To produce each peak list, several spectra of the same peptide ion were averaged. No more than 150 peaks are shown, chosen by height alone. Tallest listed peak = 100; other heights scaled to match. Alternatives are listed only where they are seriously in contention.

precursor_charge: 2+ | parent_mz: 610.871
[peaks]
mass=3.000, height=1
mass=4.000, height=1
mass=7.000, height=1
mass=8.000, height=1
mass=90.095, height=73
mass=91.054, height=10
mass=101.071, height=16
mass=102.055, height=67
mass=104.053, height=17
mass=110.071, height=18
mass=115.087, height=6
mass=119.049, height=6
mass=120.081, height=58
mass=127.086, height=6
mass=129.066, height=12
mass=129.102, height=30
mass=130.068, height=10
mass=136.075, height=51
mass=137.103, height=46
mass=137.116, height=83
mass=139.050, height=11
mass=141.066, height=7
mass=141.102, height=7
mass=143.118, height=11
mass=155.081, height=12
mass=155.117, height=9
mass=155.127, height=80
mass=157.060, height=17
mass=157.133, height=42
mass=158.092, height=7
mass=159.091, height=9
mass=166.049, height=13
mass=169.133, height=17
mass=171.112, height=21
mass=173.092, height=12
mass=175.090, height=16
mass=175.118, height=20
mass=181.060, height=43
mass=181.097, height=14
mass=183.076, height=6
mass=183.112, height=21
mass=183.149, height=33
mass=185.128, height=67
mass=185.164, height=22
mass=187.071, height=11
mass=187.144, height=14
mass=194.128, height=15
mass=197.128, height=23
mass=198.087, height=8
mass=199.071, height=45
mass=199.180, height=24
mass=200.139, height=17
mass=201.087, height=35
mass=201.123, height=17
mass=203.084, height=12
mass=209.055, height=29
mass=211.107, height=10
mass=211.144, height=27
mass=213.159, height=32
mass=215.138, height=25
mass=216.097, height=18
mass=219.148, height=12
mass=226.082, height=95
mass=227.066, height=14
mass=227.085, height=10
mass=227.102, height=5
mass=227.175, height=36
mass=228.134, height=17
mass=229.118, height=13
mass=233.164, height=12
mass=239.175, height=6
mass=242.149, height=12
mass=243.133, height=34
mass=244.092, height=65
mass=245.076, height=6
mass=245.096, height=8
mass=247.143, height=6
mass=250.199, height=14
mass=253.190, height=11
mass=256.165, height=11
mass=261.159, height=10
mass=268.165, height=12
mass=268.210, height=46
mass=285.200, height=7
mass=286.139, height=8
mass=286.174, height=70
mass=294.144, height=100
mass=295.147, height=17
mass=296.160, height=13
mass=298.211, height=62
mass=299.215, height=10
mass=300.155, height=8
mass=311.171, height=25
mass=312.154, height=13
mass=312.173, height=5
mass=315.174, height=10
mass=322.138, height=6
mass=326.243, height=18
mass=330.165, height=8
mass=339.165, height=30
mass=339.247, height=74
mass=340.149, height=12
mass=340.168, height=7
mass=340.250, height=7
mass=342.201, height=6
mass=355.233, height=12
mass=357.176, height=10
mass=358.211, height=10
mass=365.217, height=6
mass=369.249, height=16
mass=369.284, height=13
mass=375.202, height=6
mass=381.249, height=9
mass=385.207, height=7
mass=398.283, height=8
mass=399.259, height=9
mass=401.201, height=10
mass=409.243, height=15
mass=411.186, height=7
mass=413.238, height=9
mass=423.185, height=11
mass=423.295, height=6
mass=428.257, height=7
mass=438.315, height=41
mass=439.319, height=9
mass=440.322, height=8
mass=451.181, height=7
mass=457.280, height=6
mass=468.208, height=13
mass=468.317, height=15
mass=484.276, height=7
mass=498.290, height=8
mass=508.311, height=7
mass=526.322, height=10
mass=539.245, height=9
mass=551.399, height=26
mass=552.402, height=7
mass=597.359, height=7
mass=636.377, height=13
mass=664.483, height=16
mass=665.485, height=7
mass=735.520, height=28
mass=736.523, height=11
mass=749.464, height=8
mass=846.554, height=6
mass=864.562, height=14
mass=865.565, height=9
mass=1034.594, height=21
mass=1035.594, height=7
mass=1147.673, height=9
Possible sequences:
1. ENLEALLVALK[Label:13C(6)15N(2)] (0.99)
Modifications: a heavy SILAC label on K11 | Chemical formula: C49[13C]6H97N11[15N]2O17 | Monoisotopic mass: 1219.7267 Da | Matched intensity: 32% | Backbone bonds with an ion: 9 of 10
Fragment annotation:
- 155.127: y1
- 268.210: y2
- 339.247: y3
- 438.315: y4
- 551.399: y5
- 664.483: y6
- 735.520: y7
- 864.562: y8
- 244.092: b2
- 357.176: b3
- 137.116: y1-H2O
- 250.199: y2-H2O
- 846.554: y8-H2O
- 226.082: b2-H2O
- 227.066: b2-NH3
- 339.165: b3-H2O
- 340.149: b3-NH3
- 468.208: b4-H2O
- 539.245: b5-H2O
- 102.055: a1
- 216.097: a2
- 298.211: int(ALL)
- 326.243: int(LLV)
- 227.085: b2-H2O M+1
- 245.096: b2 M+1
- 299.215: int(ALL) M+1
- 340.168: b3-H2O M+1
- 340.250: y3 M+1
- 439.319: y4 M+1
- 552.402: y5 M+1
- 665.485: y6 M+1
- 736.523: y7 M+1
- 865.565: y8 M+1

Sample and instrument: Sample organism: Escherichia coli. Fragmentation was carried out by HCD.